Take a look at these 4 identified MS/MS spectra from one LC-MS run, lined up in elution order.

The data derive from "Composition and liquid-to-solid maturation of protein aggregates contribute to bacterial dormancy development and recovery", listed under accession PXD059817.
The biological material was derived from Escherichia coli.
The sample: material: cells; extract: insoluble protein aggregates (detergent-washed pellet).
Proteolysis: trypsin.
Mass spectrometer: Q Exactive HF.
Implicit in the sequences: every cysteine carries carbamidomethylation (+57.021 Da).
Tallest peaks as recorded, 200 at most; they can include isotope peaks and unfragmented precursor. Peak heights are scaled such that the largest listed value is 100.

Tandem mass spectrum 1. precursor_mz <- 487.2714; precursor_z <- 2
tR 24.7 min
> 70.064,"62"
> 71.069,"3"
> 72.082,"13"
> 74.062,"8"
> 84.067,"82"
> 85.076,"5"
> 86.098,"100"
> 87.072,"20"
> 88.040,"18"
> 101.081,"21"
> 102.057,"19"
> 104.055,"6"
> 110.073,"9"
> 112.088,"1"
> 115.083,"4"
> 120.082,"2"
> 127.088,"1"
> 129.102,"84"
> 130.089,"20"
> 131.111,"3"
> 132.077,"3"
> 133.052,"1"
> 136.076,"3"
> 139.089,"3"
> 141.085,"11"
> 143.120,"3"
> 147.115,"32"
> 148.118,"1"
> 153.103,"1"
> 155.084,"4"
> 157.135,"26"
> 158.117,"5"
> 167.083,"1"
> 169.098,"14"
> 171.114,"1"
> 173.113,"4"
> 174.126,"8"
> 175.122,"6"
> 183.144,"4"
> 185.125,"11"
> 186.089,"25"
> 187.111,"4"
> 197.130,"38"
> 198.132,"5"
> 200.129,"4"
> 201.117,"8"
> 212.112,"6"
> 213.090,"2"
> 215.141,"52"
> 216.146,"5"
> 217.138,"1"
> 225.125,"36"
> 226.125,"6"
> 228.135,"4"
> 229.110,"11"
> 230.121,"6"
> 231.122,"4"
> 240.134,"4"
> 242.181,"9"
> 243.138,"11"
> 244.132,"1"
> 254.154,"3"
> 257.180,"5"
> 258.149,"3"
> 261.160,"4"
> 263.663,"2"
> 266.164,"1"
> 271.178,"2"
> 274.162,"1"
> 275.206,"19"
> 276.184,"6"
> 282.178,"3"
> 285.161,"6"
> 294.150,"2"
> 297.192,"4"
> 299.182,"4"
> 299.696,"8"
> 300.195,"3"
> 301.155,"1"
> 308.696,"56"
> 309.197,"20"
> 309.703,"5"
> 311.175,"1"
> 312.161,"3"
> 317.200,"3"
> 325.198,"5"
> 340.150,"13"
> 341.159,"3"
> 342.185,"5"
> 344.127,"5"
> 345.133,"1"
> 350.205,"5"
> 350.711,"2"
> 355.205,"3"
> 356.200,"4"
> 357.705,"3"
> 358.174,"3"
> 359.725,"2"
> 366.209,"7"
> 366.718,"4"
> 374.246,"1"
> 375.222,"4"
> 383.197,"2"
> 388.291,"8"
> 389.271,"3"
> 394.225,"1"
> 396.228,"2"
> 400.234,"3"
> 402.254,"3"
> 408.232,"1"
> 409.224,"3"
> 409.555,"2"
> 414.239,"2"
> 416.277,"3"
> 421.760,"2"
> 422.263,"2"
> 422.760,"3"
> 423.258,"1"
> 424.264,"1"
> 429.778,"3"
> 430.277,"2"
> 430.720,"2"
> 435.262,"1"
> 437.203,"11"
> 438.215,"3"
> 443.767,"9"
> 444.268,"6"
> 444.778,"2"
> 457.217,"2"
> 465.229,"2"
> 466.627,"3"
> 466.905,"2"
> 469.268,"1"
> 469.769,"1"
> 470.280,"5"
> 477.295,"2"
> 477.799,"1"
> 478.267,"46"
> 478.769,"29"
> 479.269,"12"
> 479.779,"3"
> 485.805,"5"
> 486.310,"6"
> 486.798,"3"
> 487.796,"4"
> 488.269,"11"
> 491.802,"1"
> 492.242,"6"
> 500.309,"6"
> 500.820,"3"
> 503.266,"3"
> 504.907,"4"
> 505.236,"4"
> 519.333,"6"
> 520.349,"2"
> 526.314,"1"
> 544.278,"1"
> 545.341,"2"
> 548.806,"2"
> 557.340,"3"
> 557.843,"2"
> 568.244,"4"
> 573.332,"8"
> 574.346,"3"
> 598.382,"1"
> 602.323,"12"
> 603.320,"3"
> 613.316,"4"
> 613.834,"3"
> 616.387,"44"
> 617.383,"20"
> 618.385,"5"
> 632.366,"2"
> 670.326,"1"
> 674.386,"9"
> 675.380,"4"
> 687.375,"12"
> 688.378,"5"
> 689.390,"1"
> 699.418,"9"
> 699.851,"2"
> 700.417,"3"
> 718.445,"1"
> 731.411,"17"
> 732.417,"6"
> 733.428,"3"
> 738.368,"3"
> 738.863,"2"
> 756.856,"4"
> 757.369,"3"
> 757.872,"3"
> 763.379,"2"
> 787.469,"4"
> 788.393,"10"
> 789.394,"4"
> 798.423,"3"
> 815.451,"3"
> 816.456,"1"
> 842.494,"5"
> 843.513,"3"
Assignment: ELDPMIKK, 99%
Order taken from the database: E1-L2
Explained peaks: imm(P) = 70.064, imm(L/I) = 86.098, imm(D) = 88.040, a1 = 102.057, imm(M) = 104.055, y1-18 = 129.102, y1 = 147.115, y1 M+1 = 148.118, a2 = 215.141, a2 M+1 = 216.146, b2-18 = 225.125, b2 = 243.138, y2 = 275.206, y5^2 = 308.696, y5^2 M+1 = 309.197, b3-18 = 340.150, PMI internal = 342.185, DPM internal = 344.127, DPM internal M+1 = 345.133, y6^2 = 366.209, y3 = 388.291, y7-17^2 = 414.239, b4-18 = 437.203, PMIK internal = 470.280, p-18^2 = 478.267, p-18^2 M+1 = 478.769, p-18^2 M+2 = 479.269, y4 = 519.333, b5-18 = 568.244, y5 = 616.387, y6 = 731.411, y6 M+1 = 732.417

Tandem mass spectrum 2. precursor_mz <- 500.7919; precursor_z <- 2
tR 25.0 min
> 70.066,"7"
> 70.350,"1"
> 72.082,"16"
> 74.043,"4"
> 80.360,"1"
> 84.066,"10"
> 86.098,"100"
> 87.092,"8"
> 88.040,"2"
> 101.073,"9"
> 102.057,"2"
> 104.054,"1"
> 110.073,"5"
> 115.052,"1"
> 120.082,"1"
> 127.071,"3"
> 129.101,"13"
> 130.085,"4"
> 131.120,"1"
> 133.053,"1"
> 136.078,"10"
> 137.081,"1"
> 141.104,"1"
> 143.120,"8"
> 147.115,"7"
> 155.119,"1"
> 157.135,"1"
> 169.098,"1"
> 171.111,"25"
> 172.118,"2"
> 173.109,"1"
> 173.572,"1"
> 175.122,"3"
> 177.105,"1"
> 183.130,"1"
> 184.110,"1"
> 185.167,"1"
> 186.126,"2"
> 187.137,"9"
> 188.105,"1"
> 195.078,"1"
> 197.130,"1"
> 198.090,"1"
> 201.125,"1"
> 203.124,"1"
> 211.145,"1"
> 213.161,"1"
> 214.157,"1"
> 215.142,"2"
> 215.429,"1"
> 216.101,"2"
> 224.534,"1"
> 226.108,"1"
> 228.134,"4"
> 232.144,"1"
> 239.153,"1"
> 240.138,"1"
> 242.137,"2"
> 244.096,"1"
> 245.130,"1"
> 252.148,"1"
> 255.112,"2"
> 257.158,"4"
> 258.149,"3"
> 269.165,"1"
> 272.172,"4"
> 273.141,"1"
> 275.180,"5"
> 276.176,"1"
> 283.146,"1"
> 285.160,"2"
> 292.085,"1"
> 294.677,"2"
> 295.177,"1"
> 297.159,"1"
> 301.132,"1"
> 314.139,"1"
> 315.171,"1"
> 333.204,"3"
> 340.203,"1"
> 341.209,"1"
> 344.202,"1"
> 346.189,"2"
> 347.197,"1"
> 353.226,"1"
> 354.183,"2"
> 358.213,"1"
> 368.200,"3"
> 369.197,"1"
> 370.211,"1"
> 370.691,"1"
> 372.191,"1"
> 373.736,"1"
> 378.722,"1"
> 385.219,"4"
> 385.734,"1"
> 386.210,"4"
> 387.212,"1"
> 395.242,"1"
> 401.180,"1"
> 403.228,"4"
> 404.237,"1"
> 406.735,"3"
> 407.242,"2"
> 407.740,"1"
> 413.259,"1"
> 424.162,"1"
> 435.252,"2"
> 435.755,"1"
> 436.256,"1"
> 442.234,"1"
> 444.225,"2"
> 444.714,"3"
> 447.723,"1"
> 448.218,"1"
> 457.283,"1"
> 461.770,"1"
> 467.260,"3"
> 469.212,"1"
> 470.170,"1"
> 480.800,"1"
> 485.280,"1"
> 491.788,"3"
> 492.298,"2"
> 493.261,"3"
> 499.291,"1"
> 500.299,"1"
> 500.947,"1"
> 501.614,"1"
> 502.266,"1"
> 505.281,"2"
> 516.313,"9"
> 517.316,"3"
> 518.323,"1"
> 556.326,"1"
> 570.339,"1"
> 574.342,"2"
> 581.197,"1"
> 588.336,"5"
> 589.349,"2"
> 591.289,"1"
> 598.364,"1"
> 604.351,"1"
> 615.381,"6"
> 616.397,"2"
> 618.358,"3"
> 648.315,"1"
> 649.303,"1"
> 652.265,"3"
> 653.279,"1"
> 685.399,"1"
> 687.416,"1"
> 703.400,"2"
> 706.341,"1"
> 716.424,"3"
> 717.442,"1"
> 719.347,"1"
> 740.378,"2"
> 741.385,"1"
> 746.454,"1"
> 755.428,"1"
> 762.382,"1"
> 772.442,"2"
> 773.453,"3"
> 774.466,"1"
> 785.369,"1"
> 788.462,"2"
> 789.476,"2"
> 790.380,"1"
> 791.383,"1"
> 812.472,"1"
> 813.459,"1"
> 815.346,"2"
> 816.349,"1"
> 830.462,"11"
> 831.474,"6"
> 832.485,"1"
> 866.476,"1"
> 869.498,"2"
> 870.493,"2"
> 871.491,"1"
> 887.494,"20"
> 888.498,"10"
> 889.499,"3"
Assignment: LGGGTVLQQK, 99%
Order taken from the database: none
Explained peaks: imm(V) = 72.082, imm(L/I) = 86.098, y1-18 = 129.101, y1-17 = 130.085, a2 = 143.120, y1 = 147.115, b2 = 171.111, VL-28 internal = 185.167, TV internal = 201.125, VL internal = 213.161, b3 = 228.134, y2-18 = 257.158, y2-17 = 258.149, b4 = 285.160, b5-18 = 368.200, LQQ internal = 370.211, y7-17^2 = 378.722, y3-18 = 385.219, b5 = 386.210, b5 M+1 = 387.212, y3 = 403.228, y8-18^2 = 406.735, y9-18^2 = 435.252, y9-18^2 M+1 = 435.755, y9-18^2 M+2 = 436.256, b6-18 = 467.260, b6 = 485.280, p-18^2 = 491.788, y4 = 516.313, y4 M+1 = 517.316, y4 M+2 = 518.323, b7 = 598.364, y5 = 615.381, y6 = 716.424, y7-18 = 755.428, y7 = 773.453, y8-18 = 812.472, y8-17 = 813.459, y8 = 830.462, y9-18 = 869.498, y9 = 887.494, y9 M+1 = 888.498, y9 M+2 = 889.499

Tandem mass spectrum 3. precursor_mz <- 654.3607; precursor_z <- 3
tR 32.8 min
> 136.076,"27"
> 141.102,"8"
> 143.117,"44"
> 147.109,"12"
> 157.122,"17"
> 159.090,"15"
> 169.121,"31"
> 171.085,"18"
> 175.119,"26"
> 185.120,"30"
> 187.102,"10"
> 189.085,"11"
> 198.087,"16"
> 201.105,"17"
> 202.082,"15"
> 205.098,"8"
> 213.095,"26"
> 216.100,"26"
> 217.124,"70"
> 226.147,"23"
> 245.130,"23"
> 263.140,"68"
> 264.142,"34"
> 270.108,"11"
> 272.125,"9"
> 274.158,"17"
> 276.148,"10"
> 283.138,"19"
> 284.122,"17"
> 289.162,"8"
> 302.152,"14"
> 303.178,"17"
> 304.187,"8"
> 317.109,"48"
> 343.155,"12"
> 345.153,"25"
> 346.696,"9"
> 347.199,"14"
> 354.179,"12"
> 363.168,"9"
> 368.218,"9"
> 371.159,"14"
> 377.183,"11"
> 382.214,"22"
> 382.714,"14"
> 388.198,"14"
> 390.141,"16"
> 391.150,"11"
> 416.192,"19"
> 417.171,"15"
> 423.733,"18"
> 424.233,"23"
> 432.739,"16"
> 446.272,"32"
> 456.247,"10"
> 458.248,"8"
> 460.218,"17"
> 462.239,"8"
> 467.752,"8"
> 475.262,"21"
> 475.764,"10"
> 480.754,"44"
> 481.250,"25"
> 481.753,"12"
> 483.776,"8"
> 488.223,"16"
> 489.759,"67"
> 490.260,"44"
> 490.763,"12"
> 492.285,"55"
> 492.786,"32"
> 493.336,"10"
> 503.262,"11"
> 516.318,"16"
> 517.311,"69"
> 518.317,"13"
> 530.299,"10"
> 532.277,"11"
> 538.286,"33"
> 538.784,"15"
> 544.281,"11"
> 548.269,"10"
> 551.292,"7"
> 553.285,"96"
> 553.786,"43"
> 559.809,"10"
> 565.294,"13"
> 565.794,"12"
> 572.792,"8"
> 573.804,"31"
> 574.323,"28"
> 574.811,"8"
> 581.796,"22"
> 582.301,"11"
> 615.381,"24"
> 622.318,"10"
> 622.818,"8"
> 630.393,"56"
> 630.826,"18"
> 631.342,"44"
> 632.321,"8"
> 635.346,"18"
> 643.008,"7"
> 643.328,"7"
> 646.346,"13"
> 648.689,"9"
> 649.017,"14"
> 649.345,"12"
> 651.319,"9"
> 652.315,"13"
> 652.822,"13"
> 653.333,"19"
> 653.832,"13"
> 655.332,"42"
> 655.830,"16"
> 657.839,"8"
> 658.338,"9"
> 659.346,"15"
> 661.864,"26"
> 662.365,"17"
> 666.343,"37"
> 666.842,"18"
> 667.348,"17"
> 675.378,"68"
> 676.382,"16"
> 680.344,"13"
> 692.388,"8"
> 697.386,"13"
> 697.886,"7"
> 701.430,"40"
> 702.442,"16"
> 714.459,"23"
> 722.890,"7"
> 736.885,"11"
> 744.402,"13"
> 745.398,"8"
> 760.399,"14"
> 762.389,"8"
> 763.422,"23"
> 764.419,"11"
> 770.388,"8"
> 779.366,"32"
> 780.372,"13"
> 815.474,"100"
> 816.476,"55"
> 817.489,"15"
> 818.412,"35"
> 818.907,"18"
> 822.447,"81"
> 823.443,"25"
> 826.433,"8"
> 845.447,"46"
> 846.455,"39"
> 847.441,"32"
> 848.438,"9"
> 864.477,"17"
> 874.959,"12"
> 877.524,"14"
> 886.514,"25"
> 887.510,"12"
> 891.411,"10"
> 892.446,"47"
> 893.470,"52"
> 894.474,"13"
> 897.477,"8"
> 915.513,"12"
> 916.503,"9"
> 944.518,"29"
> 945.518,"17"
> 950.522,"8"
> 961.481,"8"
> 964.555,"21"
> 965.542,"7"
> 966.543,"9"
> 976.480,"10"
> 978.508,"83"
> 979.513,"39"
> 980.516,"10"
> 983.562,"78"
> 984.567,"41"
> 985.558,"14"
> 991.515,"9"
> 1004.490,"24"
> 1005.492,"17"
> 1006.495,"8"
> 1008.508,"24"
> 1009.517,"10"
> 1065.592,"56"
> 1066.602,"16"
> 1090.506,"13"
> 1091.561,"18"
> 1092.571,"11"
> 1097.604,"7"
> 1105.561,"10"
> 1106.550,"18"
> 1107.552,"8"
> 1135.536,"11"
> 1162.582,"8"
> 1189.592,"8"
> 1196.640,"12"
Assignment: HRDLLGATNPANALAGTLR, 99%
Order taken from the database: H1-D3, L4-G6, G16-L18
Explained peaks: y1 = 175.119, b3^2 = 205.098, NPA internal = 283.138, b6^2 = 346.696, PANA internal = 354.179, b7^2 = 382.214, b7^2 M+1 = 382.714, b8-18^2 = 423.733, b8^2 = 432.739, y4 = 446.272, b9-18^2 = 480.754, b9-17^2 = 481.250, b9-17^2 M+1 = 481.753, y10-17^2 = 483.776, b9^2 = 489.759, b9^2 M+1 = 490.260, b9^2 M+2 = 490.763, y10^2 = 492.285, y10^2 M+1 = 492.786, y5 = 517.311, y5 M+1 = 518.317, b10^2 = 538.286, b10^2 M+1 = 538.784, b11-17^2 = 565.294, b11-17^2 M+1 = 565.794, b11^2 = 573.804, b12-17^2 = 622.318, b12-17^2 M+1 = 622.818, y6 = 630.393, b12^2 = 630.826, y13^2 = 635.346, p-17^3 = 648.689, b13^2 = 666.343, b13^2 M+1 = 666.842, b13^2 M+2 = 667.348, b6 = 692.388, y7 = 701.430, b14^2 = 722.890, b7 = 763.422, b7 M+1 = 764.419, y8 = 815.474, y8 M+1 = 816.476, b8-17 = 847.441, b8-17 M+1 = 848.438, b8 = 864.477, y9 = 886.514, y9 M+1 = 887.510, a9 = 950.522, b9-17 = 961.481, y10-17 = 966.543, b9 = 978.508, b9 M+1 = 979.513, b9 M+2 = 980.516, y10 = 983.562, y10 M+1 = 984.567, y11 = 1097.604
Looks chimeric with: FGPDAFTVQATR/2 at m/z 655.33, with b3 = 302.152, y4 = 475.262, y6 = 675.378, y7 = 822.447, y9 = 1008.508, y10 = 1105.561, b11 = 1135.536, y11 = 1162.582

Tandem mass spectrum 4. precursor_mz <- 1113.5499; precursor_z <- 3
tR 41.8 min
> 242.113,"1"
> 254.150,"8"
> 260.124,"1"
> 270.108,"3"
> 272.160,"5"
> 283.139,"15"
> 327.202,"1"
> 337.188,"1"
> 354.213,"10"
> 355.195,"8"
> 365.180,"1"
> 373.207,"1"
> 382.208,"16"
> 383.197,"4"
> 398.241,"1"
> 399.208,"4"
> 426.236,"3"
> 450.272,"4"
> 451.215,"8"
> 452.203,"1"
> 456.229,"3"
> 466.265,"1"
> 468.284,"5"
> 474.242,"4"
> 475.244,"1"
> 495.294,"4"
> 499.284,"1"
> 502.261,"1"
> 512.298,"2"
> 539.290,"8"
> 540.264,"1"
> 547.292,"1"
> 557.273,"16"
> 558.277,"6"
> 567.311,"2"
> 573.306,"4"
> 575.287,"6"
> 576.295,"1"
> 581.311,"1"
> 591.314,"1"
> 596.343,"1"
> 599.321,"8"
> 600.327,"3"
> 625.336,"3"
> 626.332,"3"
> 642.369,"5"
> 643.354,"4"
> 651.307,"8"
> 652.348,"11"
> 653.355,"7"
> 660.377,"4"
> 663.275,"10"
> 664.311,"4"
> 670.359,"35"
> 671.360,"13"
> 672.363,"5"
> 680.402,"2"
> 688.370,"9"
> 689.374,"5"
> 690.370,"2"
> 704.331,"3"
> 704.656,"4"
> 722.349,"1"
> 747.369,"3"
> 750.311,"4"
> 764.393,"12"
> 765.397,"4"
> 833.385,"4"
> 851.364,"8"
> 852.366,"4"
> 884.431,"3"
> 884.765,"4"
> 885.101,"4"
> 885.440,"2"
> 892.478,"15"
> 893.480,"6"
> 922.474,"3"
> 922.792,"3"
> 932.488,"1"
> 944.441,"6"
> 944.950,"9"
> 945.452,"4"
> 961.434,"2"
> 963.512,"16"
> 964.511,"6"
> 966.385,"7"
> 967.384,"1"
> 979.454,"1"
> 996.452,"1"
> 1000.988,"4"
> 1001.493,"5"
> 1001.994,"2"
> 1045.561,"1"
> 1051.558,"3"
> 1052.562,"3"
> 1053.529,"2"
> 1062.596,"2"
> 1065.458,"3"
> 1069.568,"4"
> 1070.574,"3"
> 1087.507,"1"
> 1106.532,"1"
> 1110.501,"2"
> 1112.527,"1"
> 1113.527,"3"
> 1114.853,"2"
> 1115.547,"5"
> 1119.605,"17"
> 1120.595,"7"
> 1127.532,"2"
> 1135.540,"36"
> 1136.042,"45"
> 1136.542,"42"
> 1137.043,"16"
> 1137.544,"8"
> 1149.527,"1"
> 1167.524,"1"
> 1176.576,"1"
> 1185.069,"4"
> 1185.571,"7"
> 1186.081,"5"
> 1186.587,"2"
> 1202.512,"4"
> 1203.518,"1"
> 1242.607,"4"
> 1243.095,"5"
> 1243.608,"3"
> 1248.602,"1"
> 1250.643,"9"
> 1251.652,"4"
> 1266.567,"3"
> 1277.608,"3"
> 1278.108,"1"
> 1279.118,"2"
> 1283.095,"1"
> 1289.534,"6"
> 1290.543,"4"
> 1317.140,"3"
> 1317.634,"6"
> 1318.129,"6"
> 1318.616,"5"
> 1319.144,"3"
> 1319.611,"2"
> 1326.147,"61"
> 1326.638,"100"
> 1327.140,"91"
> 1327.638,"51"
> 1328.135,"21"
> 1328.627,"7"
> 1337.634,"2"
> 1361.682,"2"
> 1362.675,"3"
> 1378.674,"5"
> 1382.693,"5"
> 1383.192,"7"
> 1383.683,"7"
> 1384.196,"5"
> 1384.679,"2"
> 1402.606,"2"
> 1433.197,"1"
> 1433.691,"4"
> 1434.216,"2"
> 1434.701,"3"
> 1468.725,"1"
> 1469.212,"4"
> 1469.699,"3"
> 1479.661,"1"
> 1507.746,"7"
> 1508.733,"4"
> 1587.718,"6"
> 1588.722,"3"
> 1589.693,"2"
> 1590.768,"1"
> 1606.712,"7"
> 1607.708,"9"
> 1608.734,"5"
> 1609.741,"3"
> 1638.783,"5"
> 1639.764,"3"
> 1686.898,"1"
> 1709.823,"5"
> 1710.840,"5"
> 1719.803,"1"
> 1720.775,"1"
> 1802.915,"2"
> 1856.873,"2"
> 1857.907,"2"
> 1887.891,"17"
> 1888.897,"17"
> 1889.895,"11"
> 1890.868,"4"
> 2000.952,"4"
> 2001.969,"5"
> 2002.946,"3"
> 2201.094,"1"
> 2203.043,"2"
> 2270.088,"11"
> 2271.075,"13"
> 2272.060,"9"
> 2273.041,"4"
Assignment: GTLMATLPANVPGDIPAIGFISHVDTSPDCSGK, 99%
Order taken from the database: G1-T2, A9-N10, P12-D14, P16-A17, G19-F20, P28-K33
Explained peaks: b3-18 = 254.150, PGD internal = 270.108, b3 = 272.160, PAN internal = 283.139, PANV internal = 382.208, b5-18 = 456.229, b5 = 474.242, b5 M+1 = 475.244, a6 = 547.292, b6-18 = 557.273, b6-18 M+1 = 558.277, b6 = 575.287, b6 M+1 = 576.295, a7 = 660.377, y6 = 663.275, b7-18 = 670.359, b7-18 M+1 = 671.360, b7-18 M+2 = 672.363, b7 = 688.370, b7 M+1 = 689.374, y7 = 750.311, y8 = 851.364, y8 M+1 = 852.366, y18^2 = 944.441, y18^2 M+1 = 944.950, y18^2 M+2 = 945.452, y9 = 966.385, y9 M+1 = 967.384, y19^2 = 1000.988, y19^2 M+1 = 1001.493, y19^2 M+2 = 1001.994, b11-18 = 1051.558, b11-18 M+1 = 1052.562, y10 = 1065.458, b11 = 1069.568, b11 M+1 = 1070.574, y22^2 = 1135.540, y22^2 M+1 = 1136.042, y22^2 M+2 = 1136.542, y22^2 M+3 = 1137.043, y23-17^2 = 1176.576, y23^2 = 1185.069, y23^2 M+1 = 1185.571, y23^2 M+2 = 1186.081, y23^2 M+3 = 1186.587, y11 = 1202.512, y11 M+1 = 1203.518, y25^2 = 1277.608, y25^2 M+1 = 1278.108, y12 = 1289.534, y12 M+1 = 1290.543, y26-18^2 = 1317.140, y26-17^2 = 1317.634, y26-17^2 M+1 = 1318.129, y26^2 = 1326.147, y26^2 M+1 = 1326.638, y26^2 M+2 = 1327.140, y26^2 M+3 = 1327.638, y27^2 = 1382.693, y27^2 M+1 = 1383.192, y27^2 M+2 = 1383.683, y27^2 M+3 = 1384.196, y13 = 1402.606, y28^2 = 1433.197, y28^2 M+1 = 1433.691, y29^2 = 1468.725, y15-17 = 1589.693, y31^2 = 1590.768, y15 = 1606.712, y15 M+1 = 1607.708, y16 = 1719.803, y18 = 1887.891, y18 M+1 = 1888.897, y18 M+2 = 1889.895, y19 = 2000.952, y19 M+1 = 2001.969, y22 = 2270.088, y22 M+1 = 2271.075, y22 M+2 = 2272.060